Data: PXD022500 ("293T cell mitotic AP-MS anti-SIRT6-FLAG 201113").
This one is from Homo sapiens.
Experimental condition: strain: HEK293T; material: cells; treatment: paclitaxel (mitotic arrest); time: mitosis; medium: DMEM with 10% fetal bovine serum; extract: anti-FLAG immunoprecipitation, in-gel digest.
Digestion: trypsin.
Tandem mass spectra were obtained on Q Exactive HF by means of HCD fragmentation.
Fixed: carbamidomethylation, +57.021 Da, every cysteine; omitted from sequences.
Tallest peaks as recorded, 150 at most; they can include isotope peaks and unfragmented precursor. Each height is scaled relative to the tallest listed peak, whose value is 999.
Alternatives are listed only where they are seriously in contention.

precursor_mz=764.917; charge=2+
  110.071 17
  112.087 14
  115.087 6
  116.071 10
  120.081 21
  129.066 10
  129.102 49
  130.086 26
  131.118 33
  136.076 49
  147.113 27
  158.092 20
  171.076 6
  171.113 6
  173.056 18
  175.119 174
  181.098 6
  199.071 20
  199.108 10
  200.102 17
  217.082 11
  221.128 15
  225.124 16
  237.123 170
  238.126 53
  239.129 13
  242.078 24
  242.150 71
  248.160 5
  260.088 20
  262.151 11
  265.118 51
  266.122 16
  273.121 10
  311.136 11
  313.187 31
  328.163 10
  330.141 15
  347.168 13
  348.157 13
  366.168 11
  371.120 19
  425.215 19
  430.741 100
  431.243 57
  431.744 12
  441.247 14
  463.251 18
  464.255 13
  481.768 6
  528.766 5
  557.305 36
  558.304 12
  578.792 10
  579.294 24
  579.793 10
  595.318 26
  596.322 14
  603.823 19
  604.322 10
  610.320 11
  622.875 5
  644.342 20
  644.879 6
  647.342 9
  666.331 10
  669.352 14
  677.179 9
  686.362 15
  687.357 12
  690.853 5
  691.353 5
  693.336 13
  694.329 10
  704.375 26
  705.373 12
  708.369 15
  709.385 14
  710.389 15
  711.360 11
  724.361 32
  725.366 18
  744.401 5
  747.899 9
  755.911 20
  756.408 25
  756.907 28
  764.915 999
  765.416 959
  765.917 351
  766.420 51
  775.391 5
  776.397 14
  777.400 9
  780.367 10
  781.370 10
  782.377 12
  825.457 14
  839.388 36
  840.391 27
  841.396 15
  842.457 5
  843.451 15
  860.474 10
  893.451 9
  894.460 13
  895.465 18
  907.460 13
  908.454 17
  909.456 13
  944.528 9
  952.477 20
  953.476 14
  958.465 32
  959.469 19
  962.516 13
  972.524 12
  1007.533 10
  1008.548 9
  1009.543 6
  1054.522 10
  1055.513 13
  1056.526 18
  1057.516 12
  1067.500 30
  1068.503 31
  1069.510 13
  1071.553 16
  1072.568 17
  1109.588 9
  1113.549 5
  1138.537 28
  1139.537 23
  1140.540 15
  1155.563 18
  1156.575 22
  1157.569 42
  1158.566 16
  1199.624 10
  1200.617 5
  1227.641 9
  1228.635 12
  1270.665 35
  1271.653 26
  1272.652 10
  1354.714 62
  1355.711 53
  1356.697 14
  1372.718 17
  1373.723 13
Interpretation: IQAQIDRFPIGDR - 0.99
PTMs: none
Molecular formula: C67H109N21O20
Monoisotopic mass: 1527.8158 Da
Cleavages seen: 9 of 12
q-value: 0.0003
Protein match: Ran-binding protein 9 (RANBP9, Q96S59)
Protein positions: 349-361
Taxon: Homo sapiens
Precursor neutral mass: 1527.819 Da
Order not fixed by the main ion series: I5-D6, P9-I10, G11-D12
Peaks accounted for: 175.12 y1, 347.17 y3, 557.31 y5, 704.38 y6, 860.47 y7, 430.74 y7 2+, 644.34 y11 2+, 708.37 y12 2+, 242.15 b2, 313.19 b3, 441.25 b4, 669.35 b6, 825.46 b7, 972.52 b8, 1354.71 b12, 158.09 y1-NH3, 273.12 y2-NH3, 330.14 y3-NH3, 686.36 y6-H2O, 842.46 y7-H2O, 843.45 y7-NH3, 958.47 y8-NH3, 1071.55 y9-NH3, 1199.62 y10-NH3, 1270.67 y11-NH3, 225.12 b2-NH3, 944.53 a8, 755.91 precursor-H2O 2+, 756.41 precursor-NH3 2+, 764.92 precursor 2+, 328.16 int. QAQ, 112.09 imm(R-NH3), 120.08 imm(F), 431.24 y7 2+ isotope, 431.74 y7 2+ 2nd isotope, 558.30 y5 isotope, 705.37 y6 isotope, 756.91 precursor-NH3 2+ isotope, 765.42 precursor 2+ isotope, 765.92 precursor 2+ 2nd isotope, 766.42 precursor 2+ 3rd isotope, 959.47 y8-NH3 isotope, 1355.71 b12 isotope